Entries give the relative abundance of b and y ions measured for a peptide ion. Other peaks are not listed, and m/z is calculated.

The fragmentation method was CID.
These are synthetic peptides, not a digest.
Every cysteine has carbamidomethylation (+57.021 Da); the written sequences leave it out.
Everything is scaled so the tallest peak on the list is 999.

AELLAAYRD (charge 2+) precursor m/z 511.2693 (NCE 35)
201.087 <130> "b2", 290.146 <90> "y2", 314.171 <250> "b3", 411.229 <120> "y7^2", 427.255 <300> "b4", 444.751 <999> "b8^2", 453.209 <480> "y3", 475.751 <30> "y8^2", 498.292 <260> "b5", 524.246 <440> "y4"
569.329 <320> "b6", 595.283 <639> "y5", 708.367 <320> "y6", 732.393 <70> "b7", 821.452 <220> "y7", 888.494 <110> "b8"

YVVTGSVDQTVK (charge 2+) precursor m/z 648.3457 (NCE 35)
246.181 <20> "y2", 263.139 <370> "b2", 345.195 <20> "y6^2", 347.229 <50> "y3", 362.207 <190> "b3", 388.711 <20> "y7^2", 417.222 <20> "y8^2", 463.255 <190> "b4", 467.746 <30> "y9^2", 475.287 <80> "y4"
517.280 <370> "y10^2", 520.277 <110> "b5", 566.814 <80> "y11^2", 590.314 <310> "y5", 607.309 <110> "b6", 689.383 <170> "y6", 706.377 <80> "b7", 776.415 <230> "y7", 821.404 <80> "b8", 833.436 <639> "y8"
934.484 <999> "y9", 949.463 <40> "b9", 1033.552 <979> "y10", 1050.510 <30> "b10", 1132.621 <40> "y11", 1149.579 <80> "b11"

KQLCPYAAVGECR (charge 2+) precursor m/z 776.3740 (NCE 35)
257.161 <30> "b2", 335.150 <150> "y2", 370.245 <40> "b3", 464.192 <10> "y3", 511.740 <50> "y9^2", 521.214 <190> "y4", 530.276 <90> "b4", 591.755 <30> "y10^2", 620.282 <120> "y5", 648.297 <60> "y11^2"
691.319 <160> "y6", 712.326 <100> "y12^2", 762.356 <120> "y7", 790.392 <20> "b6", 861.429 <60> "b7", 925.420 <40> "y8", 932.466 <40> "b8", 1022.472 <999> "y9", 1031.534 <100> "b9", 1182.503 <360> "y10"
1217.598 <100> "b11", 1295.587 <350> "y11", 1377.629 <10> "b12", 1423.646 <70> "y12"

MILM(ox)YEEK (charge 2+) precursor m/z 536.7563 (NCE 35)
245.132 <210> "b2", 276.155 <50> "y2", 358.216 <40> "b3", 405.198 <20> "y3", 414.694 <110> "y6^2", 471.236 <30> "y7^2", 505.251 <120> "b4", 568.261 <80> "y4", 668.315 <10> "b5", 715.297 <150> "y5"
797.357 <60> "b6", 828.381 <999> "y6", 926.400 <40> "b7", 941.465 <100> "y7"

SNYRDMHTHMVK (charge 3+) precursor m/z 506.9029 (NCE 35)
147.113 <20> "y1", 202.082 <10> "b2", 246.181 <30> "y2", 308.168 <30> "y5^2", 377.222 <110> "y3", 442.217 <999> "y7^2", 452.690 <100> "b7^2", 499.731 <10> "y8^2", 514.281 <50> "y4", 571.743 <130> "b9^2"
577.781 <20> "y9^2", 615.328 <210> "y5", 636.274 <999> "b5", 637.264 <619> "b10^2", 659.313 <80> "y10^2", 686.798 <659> "b11^2", 716.335 <20> "y11^2", 752.387 <30> "y6", 767.314 <50> "b6", 904.373 <10> "b7"
1005.421 <10> "b8"

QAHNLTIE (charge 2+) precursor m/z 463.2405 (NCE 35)
148.060 <410> "y1", 226.106 <20> "b4^2", 261.145 <480> "y2", 333.172 <50> "b6^2", 337.162 <20> "b3", 362.192 <250> "y3", 389.714 <360> "b7^2", 399.211 <50> "y7^2", 451.205 <100> "b4", 475.276 <10> "y4"
564.289 <300> "b5", 589.319 <40> "y5", 665.337 <569> "b6", 726.378 <20> "y6", 778.421 <999> "b7"

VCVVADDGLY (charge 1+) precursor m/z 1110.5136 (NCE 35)
359.175 <70> "b3", 458.243 <40> "b4", 529.280 <90> "b5", 644.307 <140> "b6", 653.278 <110> "y6", 752.346 <70> "y7", 759.334 <120> "b7", 816.356 <110> "b8", 851.415 <30> "y8", 929.440 <999> "b9"

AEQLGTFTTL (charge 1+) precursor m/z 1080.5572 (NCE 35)
329.146 <33> "b3", 442.230 <49> "b4", 481.266 <33> "y4", 499.251 <49> "b5", 582.313 <295> "y5", 600.299 <328> "b6", 639.335 <180> "y6", 747.367 <999> "b7", 752.419 <410> "y7", 848.415 <786> "b8"
880.477 <393> "y8", 949.463 <982> "b9", 1009.520 <33> "y9"

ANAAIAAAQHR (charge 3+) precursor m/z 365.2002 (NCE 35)
186.087 <110> "b2", 256.140 <10> "y4^2", 257.124 <60> "b3", 291.659 <30> "y5^2", 312.178 <30> "y2", 327.178 <270> "y6^2", 383.720 <649> "y7^2", 419.238 <400> "y8^2", 440.236 <10> "y3", 454.757 <999> "y9^2"
512.283 <200> "b6", 582.311 <20> "y5"

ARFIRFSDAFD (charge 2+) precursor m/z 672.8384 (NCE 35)
228.146 <20> "b2", 281.113 <30> "y2", 322.703 <40> "b5^2", 375.214 <20> "b3", 439.753 <50> "b7^2", 485.735 <10> "y8^2", 488.298 <80> "b4", 497.267 <999> "b8^2", 532.785 <160> "b9^2", 554.209 <30> "y5"
559.269 <10> "y9^2", 606.320 <440> "b10^2", 637.320 <40> "y10^2", 644.399 <70> "b5", 857.379 <30> "y7", 970.463 <30> "y8", 1117.531 <100> "y9"

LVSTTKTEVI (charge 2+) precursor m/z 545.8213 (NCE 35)
213.160 <220> "b2", 231.170 <50> "y2", 300.192 <70> "b3", 360.213 <10> "y3", 396.229 <10> "y7^2", 401.239 <40> "b4", 430.740 <100> "b8^2", 439.745 <50> "y8^2", 461.261 <40> "y4", 480.274 <360> "b9^2"
489.279 <50> "y9^2", 502.287 <170> "b5", 589.356 <60> "y5", 630.382 <30> "b6", 690.403 <70> "y6", 731.430 <30> "b7", 791.451 <90> "y7", 860.472 <210> "b8", 878.483 <999> "y8", 959.541 <480> "b9"
977.551 <20> "y9"

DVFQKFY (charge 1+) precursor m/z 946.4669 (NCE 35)
329.150 <10> "y2", 362.171 <70> "b3", 457.245 <120> "y3", 490.230 <180> "b4", 585.303 <40> "y4", 618.325 <190> "b5", 732.372 <90> "y5", 765.393 <999> "b6", 831.440 <80> "y6"

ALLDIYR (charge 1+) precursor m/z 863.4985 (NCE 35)
298.213 <20> "b3", 338.182 <50> "y2", 413.239 <230> "b4", 451.266 <999> "y3", 526.324 <80> "b5", 566.293 <70> "y4", 679.377 <40> "y5", 689.387 <40> "b6", 792.461 <40> "y6"